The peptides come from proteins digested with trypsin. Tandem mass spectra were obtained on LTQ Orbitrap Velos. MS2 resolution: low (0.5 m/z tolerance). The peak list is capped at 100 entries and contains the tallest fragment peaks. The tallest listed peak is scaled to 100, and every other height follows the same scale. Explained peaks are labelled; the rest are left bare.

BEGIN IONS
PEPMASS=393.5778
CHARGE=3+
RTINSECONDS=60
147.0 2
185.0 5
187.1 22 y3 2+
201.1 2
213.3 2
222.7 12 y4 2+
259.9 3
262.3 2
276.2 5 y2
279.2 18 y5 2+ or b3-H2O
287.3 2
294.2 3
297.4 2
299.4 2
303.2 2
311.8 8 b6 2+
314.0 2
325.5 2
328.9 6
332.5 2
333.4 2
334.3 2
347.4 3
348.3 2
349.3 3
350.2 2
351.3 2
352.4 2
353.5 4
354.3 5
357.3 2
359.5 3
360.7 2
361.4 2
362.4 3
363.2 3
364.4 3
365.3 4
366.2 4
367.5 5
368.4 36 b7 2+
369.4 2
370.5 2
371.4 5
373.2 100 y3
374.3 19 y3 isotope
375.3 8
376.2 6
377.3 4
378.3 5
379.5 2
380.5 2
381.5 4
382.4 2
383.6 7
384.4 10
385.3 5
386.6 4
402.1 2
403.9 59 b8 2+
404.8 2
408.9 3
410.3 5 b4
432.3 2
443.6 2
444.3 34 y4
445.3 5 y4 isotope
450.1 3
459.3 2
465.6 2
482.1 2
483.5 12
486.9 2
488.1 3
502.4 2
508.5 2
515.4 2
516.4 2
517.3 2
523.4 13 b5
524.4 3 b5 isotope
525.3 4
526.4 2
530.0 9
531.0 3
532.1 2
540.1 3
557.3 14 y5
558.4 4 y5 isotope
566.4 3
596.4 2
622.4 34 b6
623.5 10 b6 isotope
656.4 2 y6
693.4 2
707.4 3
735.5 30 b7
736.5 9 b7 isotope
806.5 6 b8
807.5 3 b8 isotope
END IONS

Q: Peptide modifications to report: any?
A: No modifications to list.

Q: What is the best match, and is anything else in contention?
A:
#1 APQILVLAPTR | very high, 99%

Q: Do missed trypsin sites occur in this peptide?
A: None present.

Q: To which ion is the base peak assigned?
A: The ion observed at m/z 373.2 is y3. It represents the last 3 residues (PTR), charge 1+.